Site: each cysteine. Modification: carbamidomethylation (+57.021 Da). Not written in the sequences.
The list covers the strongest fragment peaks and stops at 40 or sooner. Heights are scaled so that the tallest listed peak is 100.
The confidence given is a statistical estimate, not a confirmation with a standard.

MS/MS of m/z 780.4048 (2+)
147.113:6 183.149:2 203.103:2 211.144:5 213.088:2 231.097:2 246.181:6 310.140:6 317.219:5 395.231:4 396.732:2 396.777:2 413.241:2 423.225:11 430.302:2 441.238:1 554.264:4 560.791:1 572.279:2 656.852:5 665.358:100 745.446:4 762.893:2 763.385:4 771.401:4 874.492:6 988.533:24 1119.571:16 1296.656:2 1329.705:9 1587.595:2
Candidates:
1) ETPLMNEDSILAVK, 99%
Share of listed intensity explained: 93%
From protein: Interferon alpha-14 (IFNA14, P01570)
Position in protein: 131-144
Order taken from the database: E1-T2, P3-L4, D8-I10
Peak identities: 147.113: y(1) | 246.181: y(2) | 317.219: y(3) | 430.302: y(4) | 745.446: y(7) | 874.492: y(8) | 988.533: y(9) | 1119.571: y(10) | 1329.705: y(12) | 665.358: y(12)(2+) | 231.097: b(2) | 441.238: b(4) | 572.279: b(5) | 656.852: y(12)-NH3(2+) | 213.088: b(2)-H2O | 310.140: b(3)-H2O | 423.225: b(4)-H2O | 554.264: b(5)-H2O | 203.103: a(2) | 413.241: a(4) | 771.401: p-H2O(2+) | 183.149: int PL-CO | 211.144: int PL

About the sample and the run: The sample was obtained from Homo sapiens. Precursors were fragmented using HCD.